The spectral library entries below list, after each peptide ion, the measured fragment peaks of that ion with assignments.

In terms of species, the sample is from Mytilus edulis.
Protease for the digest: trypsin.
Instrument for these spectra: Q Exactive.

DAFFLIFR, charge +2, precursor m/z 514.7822
[72.08,48]
[86.10,196] Imm-L/I
[89.38,26]
[90.78,26]
[93.07,37]
[95.09,27]
[97.06,116]
[99.04,45]
[101.06,34]
[109.06,38]
[110.07,27]
[113.06,25]
[120.08,999] Imm-F
[123.08,128]
[129.10,29]
[136.07,52]
[140.11,228]
[140.64,27]
[141.06,40]
[149.64,25]
[157.13,447]
[159.08,248] a2
[175.12,140] y1
[187.07,46] b2
[193.76,29]
[227.32,30]
[267.15,67]
[278.11,38]
[305.16,66] y2-NH3
[309.22,217]
[322.19,52] y2
[327.23,235]
[339.31,29]
[435.27,139] y3
[548.35,368] y4
[687.46,28]
[695.42,354] y5
[842.48,171] y6
Match probability: 0.99